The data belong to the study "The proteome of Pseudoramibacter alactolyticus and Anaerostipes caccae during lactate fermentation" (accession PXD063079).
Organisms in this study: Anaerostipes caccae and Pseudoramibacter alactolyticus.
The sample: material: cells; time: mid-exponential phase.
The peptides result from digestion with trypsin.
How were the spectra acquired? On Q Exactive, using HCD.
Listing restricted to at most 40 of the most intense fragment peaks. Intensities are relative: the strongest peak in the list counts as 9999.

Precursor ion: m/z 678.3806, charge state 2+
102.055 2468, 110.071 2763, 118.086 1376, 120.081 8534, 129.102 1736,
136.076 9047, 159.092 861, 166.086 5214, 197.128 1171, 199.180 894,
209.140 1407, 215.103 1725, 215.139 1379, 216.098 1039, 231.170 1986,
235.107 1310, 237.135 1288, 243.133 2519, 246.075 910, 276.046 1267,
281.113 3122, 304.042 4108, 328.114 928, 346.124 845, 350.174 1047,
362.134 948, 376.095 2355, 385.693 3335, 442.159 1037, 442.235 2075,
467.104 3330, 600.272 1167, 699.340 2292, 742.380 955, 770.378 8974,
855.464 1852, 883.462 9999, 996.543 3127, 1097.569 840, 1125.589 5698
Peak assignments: 118.09 (y1+) | 231.17 (y2+) | 600.27 (b6+) | 699.34 (b7+) | 350.17 (b7++) | 770.38 (b8+) | 385.69 (b8++) | 883.46 (b9+) | 442.24 (b9++) | 996.54 (b10+) | 1125.59 (b11+) | 742.38 (a8+) | 855.46 (a9+) | 102.06 (immonium E)
Interpretation: RGDAAEVAIIELV (prob. 0.99)
Mods: none
Explained intensity: 43%
From protein: Large ribosomal subunit protein bL17 (rplQ, E6MHJ6)
Location: 101-113
Protein's organism: Pseudoramibacter alactolyticus